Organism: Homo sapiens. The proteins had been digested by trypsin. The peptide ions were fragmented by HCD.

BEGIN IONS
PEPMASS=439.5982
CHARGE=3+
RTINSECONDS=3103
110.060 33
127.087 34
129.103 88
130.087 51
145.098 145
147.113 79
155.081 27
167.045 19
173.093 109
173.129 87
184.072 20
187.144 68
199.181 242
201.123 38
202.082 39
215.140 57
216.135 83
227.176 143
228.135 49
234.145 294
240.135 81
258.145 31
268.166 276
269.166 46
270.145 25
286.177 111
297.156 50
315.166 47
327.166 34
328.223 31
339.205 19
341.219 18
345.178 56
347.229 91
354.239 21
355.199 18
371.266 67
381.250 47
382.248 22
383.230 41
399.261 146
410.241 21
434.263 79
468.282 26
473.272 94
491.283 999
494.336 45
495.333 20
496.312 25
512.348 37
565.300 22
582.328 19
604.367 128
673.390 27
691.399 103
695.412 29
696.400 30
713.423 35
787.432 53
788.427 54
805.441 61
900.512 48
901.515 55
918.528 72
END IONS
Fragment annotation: {"129.103": "y1-H2O+", "130.087": "y1-NH3+", "145.098": "a2+", "147.113": "y1+", "155.081": "b2-H2O+", "173.093": "b2+", "173.129": "int. SI-CO", "184.072": "int. NS-H2O", "187.144": "int. TL-CO", "199.181": "int. LI-CO", "201.123": "int. SI", "202.082": "int. NS", "215.140": "int. TL", "216.135": "y2-H2O+", "227.176": "int. LI", "228.135": "int. LN", "234.145": "y2+", "240.135": "int. SIG-H2O", "258.145": "int. SIG", "268.166": "b3-H2O+", "286.177": "b3+", "297.156": "int. LNS-H2O", "315.166": "int. LNS", "328.223": "int. TLI", "341.219": "int. ILN", "345.178": "int. SIGS", "347.229": "y3+", "371.266": "a4+", "381.250": "b4-H2O+", "399.261": "b4+", "434.263": "y4+", "473.272": "y5-H2O+", "491.283": "y5+", "494.336": "b5-H2O+", "512.348": "b5+", "604.367": "y6+", "673.390": "y7-H2O+", "691.399": "y7+", "695.412": "b7-H2O+", "696.400": "b7-NH3+", "713.423": "b7+", "787.432": "y8-H2O+", "805.441": "y8+", "900.512": "y9-H2O+", "901.515": "y9-H2O+ isotope", "918.528": "y9+"}
First choice: ATLILNSIGSLSK (99%)
Mods: none; Theoretical neutral mass: 1315.7711 Da; Error: +1.3 ppm; Explained intensity: 90%; Backbone bonds with an ion: 11 of 12; Species: Homo sapiens; Measured neutral mass: 1315.773 Da